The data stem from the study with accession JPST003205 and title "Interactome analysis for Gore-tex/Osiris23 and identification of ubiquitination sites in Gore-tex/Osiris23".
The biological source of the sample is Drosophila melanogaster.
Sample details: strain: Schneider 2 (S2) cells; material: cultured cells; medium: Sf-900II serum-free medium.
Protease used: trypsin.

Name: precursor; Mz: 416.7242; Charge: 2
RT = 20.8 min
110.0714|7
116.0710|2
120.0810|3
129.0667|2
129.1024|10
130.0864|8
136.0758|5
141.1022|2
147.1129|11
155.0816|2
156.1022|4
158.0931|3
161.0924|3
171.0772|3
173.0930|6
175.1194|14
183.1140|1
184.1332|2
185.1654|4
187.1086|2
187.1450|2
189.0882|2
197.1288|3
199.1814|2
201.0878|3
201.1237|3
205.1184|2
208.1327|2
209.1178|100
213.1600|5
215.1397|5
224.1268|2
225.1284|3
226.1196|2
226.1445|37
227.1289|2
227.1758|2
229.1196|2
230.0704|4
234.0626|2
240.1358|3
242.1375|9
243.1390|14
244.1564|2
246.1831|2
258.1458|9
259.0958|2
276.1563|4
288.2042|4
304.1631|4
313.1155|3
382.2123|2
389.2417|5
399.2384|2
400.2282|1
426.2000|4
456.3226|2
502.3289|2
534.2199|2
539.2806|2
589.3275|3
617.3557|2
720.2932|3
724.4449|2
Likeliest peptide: QSDLLEK
Confidence in the match: 0.90
Modifications: none | Formula: C35H61N9O14 | Calculated mass: 831.4338 Da | Mass error: +0.1 ppm | Share of listed intensity explained: 17% | From protein: RE12073p (Trabd, Q9VG01) | Protein's organism: Drosophila melanogaster | Stretches of unproven order: Q1-S2
Explained peaks:
y1 +K 147.1129
y2 +E 276.1563
y3 +L 389.2417
y4 +L 502.3289
y5 +D 617.3557
y1-H2O 129.1024
y1-NH3 130.0864
y2-H2O 258.1458
b3-H2O 313.1155
b4-H2O 426.2000
b5-H2O 539.2806